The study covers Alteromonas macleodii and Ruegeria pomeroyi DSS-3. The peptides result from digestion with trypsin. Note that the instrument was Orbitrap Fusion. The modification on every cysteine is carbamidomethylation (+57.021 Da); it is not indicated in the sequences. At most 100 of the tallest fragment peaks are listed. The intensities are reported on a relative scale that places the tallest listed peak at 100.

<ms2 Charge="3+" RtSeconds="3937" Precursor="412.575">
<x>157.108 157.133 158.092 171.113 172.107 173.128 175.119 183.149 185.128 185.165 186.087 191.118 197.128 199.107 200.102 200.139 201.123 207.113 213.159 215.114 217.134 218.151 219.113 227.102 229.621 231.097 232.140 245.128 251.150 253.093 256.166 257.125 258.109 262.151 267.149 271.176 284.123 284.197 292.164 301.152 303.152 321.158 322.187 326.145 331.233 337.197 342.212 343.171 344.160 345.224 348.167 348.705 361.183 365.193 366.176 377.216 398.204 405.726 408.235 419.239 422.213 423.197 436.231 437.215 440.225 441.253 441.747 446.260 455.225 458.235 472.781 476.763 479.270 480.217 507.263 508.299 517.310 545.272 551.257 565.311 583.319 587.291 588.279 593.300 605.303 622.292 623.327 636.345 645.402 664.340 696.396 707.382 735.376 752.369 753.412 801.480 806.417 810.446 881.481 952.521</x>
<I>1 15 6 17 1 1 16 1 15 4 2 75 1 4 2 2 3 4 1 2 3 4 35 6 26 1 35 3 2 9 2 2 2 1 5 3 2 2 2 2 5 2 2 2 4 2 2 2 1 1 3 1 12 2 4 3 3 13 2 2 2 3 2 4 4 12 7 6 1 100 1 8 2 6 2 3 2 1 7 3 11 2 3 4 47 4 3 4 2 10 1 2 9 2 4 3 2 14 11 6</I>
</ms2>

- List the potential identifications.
  AVIAAGGLHDLAK (prob. 99%)

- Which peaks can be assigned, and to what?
  171.113 [b2], 810.446 [y8], 405.726 [y8++], 881.481 [y9], 583.319 [y5], 476.763 [y10++], 446.260 [y4], 952.521 [y10], 218.151 [y2], 331.233 [y3], 565.311 [y5-H2O], 377.216 [y7++], 201.123 [y2-NH3], 284.197 [b3], 292.164 [y5++], 200.139 [y2-H2O], 696.396 [y6], 348.705 [y6++]

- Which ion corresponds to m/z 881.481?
  mz=881.481; ion=y9; description=the last 9 residues (AGGLHDLAK), charge 1+

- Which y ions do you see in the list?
  y2, y3, y4, y5, y6, y7, y8, y9 and y10.

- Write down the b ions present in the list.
  b2 and b3.

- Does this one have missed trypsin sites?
  Count: 0.